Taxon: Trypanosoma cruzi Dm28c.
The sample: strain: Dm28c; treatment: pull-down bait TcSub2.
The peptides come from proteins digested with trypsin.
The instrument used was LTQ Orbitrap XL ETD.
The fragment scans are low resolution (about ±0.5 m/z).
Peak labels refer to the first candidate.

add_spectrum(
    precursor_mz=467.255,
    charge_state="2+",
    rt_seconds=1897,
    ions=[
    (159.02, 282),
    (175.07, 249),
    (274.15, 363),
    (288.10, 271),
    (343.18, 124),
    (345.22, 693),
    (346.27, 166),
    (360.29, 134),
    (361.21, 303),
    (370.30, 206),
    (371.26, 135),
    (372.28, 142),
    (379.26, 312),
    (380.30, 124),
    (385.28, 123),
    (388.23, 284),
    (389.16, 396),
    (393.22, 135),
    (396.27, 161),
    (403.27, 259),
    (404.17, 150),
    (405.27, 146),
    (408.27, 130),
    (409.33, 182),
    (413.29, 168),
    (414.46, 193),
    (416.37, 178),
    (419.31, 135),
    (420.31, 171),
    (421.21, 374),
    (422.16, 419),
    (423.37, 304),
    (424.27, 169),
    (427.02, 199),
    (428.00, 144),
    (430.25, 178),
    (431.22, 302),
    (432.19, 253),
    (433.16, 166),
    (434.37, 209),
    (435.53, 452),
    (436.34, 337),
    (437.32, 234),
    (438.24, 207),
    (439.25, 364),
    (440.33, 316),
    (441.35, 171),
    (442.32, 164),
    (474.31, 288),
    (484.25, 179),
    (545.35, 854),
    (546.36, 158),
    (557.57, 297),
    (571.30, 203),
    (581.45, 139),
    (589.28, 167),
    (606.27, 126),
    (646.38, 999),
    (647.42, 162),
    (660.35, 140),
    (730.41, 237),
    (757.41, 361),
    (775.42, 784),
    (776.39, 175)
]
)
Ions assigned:
y1 +R: 175.07
y2 +V: 274.15
y3 +A: 345.22
y5 +SL: 545.35
y6 +T: 646.38
y7 +E: 775.42
y7(2+): 388.23
b2 +SA: 159.02
b3 +E: 288.10
b4 +T: 389.16
b6 +SL: 589.28
b7 +A: 660.35
b6-H2O: 571.30
y5 M+1: 546.36
y6 M+1: 647.42
y7 M+1: 776.39
Candidate: SAETSLAVR (firm)
Mods: none; Elemental formula: C38H68N12O15; Monoisotopic mass: 932.4927 Da; Matched intensity: 37%; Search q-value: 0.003; Order not fixed by the main ion series: S1-A2, S5-L6